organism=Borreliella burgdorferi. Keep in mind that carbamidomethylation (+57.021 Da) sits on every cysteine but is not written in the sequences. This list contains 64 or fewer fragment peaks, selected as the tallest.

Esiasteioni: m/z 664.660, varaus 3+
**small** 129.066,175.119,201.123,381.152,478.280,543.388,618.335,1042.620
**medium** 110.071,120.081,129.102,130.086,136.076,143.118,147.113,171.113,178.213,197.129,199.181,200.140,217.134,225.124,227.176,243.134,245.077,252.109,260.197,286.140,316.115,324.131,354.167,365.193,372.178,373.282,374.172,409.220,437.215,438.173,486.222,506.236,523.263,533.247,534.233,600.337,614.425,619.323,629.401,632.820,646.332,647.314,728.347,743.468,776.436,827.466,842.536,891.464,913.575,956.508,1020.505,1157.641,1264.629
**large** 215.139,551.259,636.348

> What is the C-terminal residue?
Lysine (K)

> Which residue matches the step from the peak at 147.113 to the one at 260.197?
The separation is 113.084, consistent with leucine or isoleucine (L/I) at residue mass 113.084.

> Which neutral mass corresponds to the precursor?
First m/z − 1.00728, then × 3: 1990.958 Da.

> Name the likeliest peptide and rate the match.
EIELENPFEN[Deamidated]M[Oxidation]GAQLLK - 0.99

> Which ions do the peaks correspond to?
- imm(F), 120.081
- y1-H2O, 129.102
- y1-NH3, 130.086
- y1, 147.113
- a2, 215.139
- b2-H2O, 225.124
- b2, 243.134
- y2, 260.197
- b3-H2O, 354.167
- b3, 372.178
- y3, 373.282
- internal-PFE, 374.172
- internal-ELEN, 486.222
- y6, 629.401
- y11^2, 632.820
- b6, 728.347
- y7, 776.436
- y8-CH4SO, 827.466
- y8, 891.464
- y9-CH4SO, 956.508
- y9, 1020.505
- y11, 1264.629

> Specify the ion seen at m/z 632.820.
m/z 632.820 is assigned as y11^2, that is, the last 11 residues (PFENMGAQLLK), charge 2+.

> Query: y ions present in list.
y1, y2, y3, y6, y7, y8, y9 and y11.

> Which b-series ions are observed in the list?
b2, b3 and b6.